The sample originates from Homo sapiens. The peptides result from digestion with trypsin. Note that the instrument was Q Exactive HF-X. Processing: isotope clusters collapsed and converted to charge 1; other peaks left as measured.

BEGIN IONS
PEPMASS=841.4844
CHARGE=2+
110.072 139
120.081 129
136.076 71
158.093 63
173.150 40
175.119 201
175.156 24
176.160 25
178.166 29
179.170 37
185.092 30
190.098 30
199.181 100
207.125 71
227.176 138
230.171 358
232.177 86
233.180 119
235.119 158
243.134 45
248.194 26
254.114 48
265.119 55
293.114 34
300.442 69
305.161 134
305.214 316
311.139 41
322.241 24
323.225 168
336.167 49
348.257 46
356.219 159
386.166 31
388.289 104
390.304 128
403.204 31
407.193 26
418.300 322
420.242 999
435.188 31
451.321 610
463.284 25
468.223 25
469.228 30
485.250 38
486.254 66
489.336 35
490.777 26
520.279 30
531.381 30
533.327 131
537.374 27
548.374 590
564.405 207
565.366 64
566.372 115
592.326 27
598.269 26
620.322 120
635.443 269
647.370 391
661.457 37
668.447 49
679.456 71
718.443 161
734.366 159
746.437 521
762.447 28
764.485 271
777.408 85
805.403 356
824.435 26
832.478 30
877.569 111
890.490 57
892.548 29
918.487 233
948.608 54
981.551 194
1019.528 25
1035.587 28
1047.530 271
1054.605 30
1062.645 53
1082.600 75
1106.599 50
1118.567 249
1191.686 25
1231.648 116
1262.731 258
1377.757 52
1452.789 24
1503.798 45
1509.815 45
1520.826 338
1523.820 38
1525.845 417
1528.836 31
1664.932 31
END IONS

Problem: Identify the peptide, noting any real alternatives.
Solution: [TMTpro]-N[Deamidated]AENAIEALK[TMTpro] (prob. 99%)

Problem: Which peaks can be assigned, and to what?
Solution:
451.32,y(1)
564.41,y(2)
635.44,y(3)
764.49,y(4)
877.57,y(5)
948.61,y(6)
1062.65,y(7)
1191.69,y(8)
1262.73,y(9)
420.24,b(1)
620.32,b(3)
734.37,b(4)
805.40,b(5)
918.49,b(6)
1047.53,b(7)
1118.57,b(8)
1231.65,b(9)
463.28,a(2)
592.33,a(3)
777.41,a(5)
890.49,a(6)
1019.53,a(7)
832.48,prec-H2O++
386.17,int(AENA)
305.21,intact tag

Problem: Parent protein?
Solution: Sarcoplasmic/endoplasmic reticulum calcium ATPase 1 (ATP2A1, O14983), residues 111 to 120; it is shared, with other genes numbering 1.